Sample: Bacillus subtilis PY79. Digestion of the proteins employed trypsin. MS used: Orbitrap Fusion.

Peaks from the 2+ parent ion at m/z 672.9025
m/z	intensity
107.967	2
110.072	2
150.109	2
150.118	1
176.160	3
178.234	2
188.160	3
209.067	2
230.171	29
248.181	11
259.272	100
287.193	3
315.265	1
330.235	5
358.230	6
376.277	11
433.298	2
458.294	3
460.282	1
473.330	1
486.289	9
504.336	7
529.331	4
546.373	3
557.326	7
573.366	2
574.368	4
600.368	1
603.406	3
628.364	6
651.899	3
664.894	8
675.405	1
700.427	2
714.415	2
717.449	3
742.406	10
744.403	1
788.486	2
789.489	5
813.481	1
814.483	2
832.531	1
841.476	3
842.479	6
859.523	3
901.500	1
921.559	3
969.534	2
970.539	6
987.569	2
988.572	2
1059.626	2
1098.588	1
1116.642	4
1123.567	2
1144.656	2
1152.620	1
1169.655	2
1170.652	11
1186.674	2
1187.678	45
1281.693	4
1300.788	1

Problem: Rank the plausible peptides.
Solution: [TMT6plex]-GAQAANVQK[TMT6plex] (firm)

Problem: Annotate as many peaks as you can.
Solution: whole tag 230.171; y1 376.277; b6 742.406; b3 486.289; b4 557.326; y2 504.336; b5 628.364; b2 358.230; a2 330.235; a4 529.331; y4 717.449; b1 287.193; y6 859.523; y3 603.406; a3 458.294; b7 841.476; y5 788.486; b8 969.534; y4-NH3 700.427; a6 714.415; a5 600.368; a7 813.481

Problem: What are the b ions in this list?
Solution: b1, b2, b3, b4, b5, b6, b7 and b8.

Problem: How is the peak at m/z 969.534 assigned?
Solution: The peak at m/z 969.534 comes from b8, that is, the first 8 residues (GAQAANVQ), charge 1+.

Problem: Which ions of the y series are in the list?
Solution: y1, y2, y3, y4, y5 and y6.